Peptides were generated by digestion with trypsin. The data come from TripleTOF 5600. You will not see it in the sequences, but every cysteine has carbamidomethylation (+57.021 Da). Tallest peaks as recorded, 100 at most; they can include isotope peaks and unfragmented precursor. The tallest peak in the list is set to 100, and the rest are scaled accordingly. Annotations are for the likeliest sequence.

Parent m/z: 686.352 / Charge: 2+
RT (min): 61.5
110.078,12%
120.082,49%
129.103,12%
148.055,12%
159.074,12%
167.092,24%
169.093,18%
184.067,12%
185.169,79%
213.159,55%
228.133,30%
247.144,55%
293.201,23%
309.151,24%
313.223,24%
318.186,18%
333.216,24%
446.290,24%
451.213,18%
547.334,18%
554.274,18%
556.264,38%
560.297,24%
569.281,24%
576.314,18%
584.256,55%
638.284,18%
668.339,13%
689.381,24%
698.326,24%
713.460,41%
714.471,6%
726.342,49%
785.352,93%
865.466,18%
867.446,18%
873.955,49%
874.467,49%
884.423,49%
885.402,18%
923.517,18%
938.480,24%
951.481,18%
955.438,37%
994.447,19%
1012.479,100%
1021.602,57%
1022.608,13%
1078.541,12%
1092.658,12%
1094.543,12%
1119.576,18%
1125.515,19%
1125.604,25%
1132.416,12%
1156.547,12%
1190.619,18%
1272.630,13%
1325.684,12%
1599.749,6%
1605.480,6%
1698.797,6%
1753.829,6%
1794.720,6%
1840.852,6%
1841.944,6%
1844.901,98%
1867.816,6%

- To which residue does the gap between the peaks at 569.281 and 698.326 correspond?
  They sit 129.045 apart, and that matches glutamate (E) (residue mass 129.043).

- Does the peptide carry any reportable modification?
  No reportable modification.

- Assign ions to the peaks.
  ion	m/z
F immonium	120.082
y1-H2O	129.103
GAV internal	228.133
b2	247.144
y10-H2O 2+	554.274
y4	569.281
y5	698.326
y6	785.352
y7	884.423
y9	1012.479
y11	1272.630

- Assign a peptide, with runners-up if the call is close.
  VFLGAVSEYCVK
Probability: 0.99

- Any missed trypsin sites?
  No missed sites.